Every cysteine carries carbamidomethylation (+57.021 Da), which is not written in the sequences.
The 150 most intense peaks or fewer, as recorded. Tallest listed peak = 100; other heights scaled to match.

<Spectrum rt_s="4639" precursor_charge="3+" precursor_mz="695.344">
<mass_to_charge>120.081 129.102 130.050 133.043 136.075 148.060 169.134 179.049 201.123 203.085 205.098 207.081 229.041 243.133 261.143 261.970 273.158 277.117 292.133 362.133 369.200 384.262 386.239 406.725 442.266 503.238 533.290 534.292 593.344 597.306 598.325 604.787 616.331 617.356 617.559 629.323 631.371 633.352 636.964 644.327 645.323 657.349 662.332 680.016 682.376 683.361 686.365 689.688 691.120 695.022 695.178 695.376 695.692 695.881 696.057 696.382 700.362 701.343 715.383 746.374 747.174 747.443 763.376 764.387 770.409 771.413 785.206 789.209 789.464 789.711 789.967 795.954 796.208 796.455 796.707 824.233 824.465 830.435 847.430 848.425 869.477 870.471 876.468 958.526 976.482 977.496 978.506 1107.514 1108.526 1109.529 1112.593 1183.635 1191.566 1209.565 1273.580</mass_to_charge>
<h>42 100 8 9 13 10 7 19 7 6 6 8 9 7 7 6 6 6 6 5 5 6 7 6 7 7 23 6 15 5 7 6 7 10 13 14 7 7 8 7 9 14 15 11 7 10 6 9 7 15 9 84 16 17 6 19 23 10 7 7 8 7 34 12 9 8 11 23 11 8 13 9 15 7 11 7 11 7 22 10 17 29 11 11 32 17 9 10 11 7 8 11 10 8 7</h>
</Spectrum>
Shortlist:
1) KESVNAAFEMTLTEGSKLE (very strong)
Modified residues: none; Calculated mass: 2083.0143 Da; Bonds covered: 11 of 18; Organism: Homo sapiens; Measured neutral mass: 2083.010 Da; Order not fixed by the main ion series: K1-A6, G15-K17
Fragment matches: 120.08 is Imm-F; 130.05 is y1-H2O+; 148.06 is y1+; 243.13 is y2-H2O+; 261.14 is y2+; 273.16 is internal GSK; 386.24 is internal GSKL; 533.29 is y5+; 534.29 is y5+ isotope; 604.79 is b11++; 629.32 is b6+; 644.33 is y6-H2O+; 662.33 is y6+; 700.36 is b7+; 763.38 is y7+; 847.43 is b8+; 876.47 is y8+; 976.48 is b9+; 1107.51 is b10+; 1108.53 is b10+ isotope; 1109.53 is b10+ 2nd isotope

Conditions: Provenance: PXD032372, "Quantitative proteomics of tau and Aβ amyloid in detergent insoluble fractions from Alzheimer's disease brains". The sample was prepared from Homo sapiens. Cleavage enzyme: Lys-N. How were the spectra acquired? On Orbitrap Eclipse, using HCD.